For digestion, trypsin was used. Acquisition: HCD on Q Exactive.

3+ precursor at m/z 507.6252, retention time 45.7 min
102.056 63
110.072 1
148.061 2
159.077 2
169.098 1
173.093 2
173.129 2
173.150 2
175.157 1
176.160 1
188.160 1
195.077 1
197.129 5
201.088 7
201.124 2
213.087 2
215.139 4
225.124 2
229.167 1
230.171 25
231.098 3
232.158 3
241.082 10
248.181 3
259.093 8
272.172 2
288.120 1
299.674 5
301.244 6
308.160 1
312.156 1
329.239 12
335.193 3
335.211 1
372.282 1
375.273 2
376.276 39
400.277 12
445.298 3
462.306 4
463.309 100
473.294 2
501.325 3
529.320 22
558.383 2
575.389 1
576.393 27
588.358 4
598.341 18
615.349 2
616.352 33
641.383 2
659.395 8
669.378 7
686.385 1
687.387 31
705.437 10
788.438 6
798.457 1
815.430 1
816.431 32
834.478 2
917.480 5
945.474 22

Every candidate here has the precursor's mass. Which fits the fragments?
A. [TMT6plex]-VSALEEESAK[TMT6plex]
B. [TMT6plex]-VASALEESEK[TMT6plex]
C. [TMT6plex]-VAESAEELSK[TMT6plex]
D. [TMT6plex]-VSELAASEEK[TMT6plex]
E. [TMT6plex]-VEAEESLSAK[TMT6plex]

C, i.e. [TMT6plex]-VAESAEELSK[TMT6plex]. b and y ions matched: 2 for A, 3 for B, 13 for C, 2 for D and 3 for E.

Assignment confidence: 99%
Peak assignments: 102.056 [imm. E], 159.077 [int SA], 173.093 [int AE-CO], 173.129 [int LS-CO], 201.088 [int AE], 201.124 [int LS], 230.171 [tag ion], 231.098 [int EE-CO], 232.158 [y2++], 241.082 [int EE-H2O], 259.093 [int EE], 288.120 [int AES], 301.244 [a1], 329.239 [b1], 372.282 [a2], 376.276 [y1], 400.277 [b2], 445.298 [y2-H2O], 463.309 [y2], 501.325 [a3], 529.320 [b3], 558.383 [y3-H2O], 576.393 [y3], 588.358 [a4], 598.341 [b4-H2O], 616.352 [b4], 659.395 [a5], 669.378 [b5-H2O], 687.387 [b5], 705.437 [y4], 788.438 [a6], 816.431 [b6], 834.478 [y5], 917.480 [a7], 945.474 [b7]